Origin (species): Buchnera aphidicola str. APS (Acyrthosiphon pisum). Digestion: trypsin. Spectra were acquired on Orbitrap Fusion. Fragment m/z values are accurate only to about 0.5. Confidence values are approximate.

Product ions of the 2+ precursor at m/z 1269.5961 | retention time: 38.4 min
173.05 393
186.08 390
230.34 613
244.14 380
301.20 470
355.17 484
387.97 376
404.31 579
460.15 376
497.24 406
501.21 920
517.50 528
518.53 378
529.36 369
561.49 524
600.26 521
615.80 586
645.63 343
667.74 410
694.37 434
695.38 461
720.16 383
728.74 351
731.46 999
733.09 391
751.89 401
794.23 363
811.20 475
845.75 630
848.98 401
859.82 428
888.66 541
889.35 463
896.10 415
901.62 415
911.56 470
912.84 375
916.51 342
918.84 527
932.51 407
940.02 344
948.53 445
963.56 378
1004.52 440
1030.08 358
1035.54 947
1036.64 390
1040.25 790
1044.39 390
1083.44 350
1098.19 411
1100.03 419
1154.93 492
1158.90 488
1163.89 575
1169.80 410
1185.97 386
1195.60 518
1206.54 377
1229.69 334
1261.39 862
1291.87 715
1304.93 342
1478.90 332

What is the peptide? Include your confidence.
MVNDAEANSEADQKFEELIQTR
Confidence: almost certain

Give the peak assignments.
- 404.31: y3+
- 517.50: y4+
- 731.46: b7+
- 888.66: y7+
- 932.51: b9+
- 1040.25: y18++
- 1154.93: y20++
- 1163.89: y9+
- 1291.87: y10+

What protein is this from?
Chaperone protein DnaK (dnaK, O32464), residues 515 to 536.

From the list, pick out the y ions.
y3, y4, y7, y9, y10, y18 and y20.